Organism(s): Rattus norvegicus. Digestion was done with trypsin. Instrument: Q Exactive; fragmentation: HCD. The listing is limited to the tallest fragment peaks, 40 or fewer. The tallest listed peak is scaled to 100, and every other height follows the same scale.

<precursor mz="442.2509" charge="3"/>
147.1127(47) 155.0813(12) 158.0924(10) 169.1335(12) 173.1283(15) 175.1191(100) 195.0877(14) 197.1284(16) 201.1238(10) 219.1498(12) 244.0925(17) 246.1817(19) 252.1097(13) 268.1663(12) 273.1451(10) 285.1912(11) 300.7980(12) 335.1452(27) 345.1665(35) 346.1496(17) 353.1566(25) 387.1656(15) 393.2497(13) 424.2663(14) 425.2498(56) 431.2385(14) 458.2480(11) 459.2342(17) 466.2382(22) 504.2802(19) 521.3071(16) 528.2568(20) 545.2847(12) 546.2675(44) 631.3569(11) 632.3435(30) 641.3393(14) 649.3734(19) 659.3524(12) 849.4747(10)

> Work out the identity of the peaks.
y1	147.1127
LS-CO internal	173.1283
y3++	197.1284
LS internal	201.1238
y2	246.1817
b5-H2O++	273.1451
b3-H2O	345.1665
b3-NH3	346.1496
y3	393.2497
y7++	425.2498
b4-H2O	458.2480
b4-NH3	459.2342
y4-NH3	504.2802
y4	521.3071
b5-H2O	545.2847
b5-NH3	546.2675
y5-NH3	632.3435
y5	649.3734
b6-NH3	659.3524
y7	849.4747

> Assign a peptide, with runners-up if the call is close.
QPHLSLQQFVK
Probability: 99%

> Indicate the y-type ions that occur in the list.
y1, y2, y3, y4, y5 and y7.

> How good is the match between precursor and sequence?
Taking 442.2506 as the calculated m/z, the error equals +0.7 ppm.

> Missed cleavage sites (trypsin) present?
It has none.

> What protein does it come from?
Cytochrome P450 2J3 (Cyp2j3, P51590), residues 63 to 73; it is shared, with other genes numbering 1.